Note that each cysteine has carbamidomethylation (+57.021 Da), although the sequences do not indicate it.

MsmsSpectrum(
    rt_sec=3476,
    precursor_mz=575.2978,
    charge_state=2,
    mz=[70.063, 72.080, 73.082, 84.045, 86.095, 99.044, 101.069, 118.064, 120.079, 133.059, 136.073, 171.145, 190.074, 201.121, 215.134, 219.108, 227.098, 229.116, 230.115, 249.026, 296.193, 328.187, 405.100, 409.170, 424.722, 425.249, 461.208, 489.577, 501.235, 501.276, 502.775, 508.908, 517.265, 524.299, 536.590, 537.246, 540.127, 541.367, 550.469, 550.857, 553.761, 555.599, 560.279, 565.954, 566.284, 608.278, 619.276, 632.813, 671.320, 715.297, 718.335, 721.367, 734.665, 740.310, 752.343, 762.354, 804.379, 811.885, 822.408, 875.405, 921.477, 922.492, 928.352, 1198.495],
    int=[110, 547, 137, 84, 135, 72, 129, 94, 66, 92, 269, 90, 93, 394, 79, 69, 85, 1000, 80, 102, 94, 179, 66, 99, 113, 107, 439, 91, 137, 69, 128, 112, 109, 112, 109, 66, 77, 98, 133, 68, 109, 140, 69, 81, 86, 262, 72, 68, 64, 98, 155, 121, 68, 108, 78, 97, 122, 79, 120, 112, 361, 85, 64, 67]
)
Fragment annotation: y4 = 461.208; y5 = 608.278; y6 = 721.367; y7 = 822.408; y8 = 921.477; b2 = 229.116; b3 = 328.187; b5-H2O = 524.299; a2 = 201.121; prec-H2O++ = 566.284; Imm-V = 72.080; Imm-E-H2O = 84.045; Imm-L/I = 86.095; Imm-F = 120.079
Rank 1: VEVTIFGNDR [99%]
Mods: none | Chemical formula: C50H80N14O17 | Calculated mass: 1148.5826 Da | Matched intensity: 44% | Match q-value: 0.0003 | Protein: DUF2070 family protein (HFX_0620, I3R284) | Residues: 591-600 | Precursor neutral mass: 1148.581 Da

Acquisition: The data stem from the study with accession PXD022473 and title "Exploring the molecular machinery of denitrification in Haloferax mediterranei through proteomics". The material is from Haloferax mediterranei ATCC 33500. The study characterises the membrane proteome of the haloarchaeon Haloferax mediterranei grown anaerobically with nitrate (denitrifying conditions). Membranes were solubilised with Triton X-100 into micelles, which were enriched for denitrification enzymes by two anion-exchange chromatography steps, and the crude extract and eluates were analysed by LC-MS/MS. The proteins underwent trypsin digestion. The fragmentation method was CID.